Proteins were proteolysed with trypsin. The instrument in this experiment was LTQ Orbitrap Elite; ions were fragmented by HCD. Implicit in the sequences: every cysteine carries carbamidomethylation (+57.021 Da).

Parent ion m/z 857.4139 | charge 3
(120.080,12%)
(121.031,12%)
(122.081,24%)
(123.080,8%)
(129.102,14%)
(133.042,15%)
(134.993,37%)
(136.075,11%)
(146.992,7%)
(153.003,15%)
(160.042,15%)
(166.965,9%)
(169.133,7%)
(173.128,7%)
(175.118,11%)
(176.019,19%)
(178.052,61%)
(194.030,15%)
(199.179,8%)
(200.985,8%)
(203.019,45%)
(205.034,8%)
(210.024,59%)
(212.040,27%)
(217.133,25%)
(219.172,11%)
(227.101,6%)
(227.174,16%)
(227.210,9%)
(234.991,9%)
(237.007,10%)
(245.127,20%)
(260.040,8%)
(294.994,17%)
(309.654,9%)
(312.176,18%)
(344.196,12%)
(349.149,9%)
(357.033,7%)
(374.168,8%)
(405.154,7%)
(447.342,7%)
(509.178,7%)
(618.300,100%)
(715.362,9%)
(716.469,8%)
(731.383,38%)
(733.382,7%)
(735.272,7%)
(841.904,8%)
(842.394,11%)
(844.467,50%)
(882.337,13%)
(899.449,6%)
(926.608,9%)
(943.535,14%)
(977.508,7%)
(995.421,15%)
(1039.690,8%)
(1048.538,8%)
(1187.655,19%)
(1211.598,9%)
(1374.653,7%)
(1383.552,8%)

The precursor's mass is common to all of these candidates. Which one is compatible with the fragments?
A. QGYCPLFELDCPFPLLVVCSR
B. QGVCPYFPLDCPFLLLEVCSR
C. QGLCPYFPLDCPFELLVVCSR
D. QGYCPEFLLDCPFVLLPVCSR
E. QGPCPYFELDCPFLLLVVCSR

Choice D (QGYCPEFLLDCPFVLLPVCSR).

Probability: 99%
Fragment annotation:
- 120.080: imm. F
- 133.042: imm. C(cam)
- 136.075: imm. Y
- 175.118: y1
- 309.654: y5^2
- 344.196: int(PFV)
- 349.149: b3
- 374.168: int(PEF)
- 405.154: y3-NH3
- 509.178: b4
- 618.300: y5
- 715.362: int(PEFLLD)
- 731.383: y6
- 735.272: b6
- 844.467: y7
- 882.337: b7
- 943.535: y8
- 995.421: b8
- 1187.655: y10
- 1383.552: b11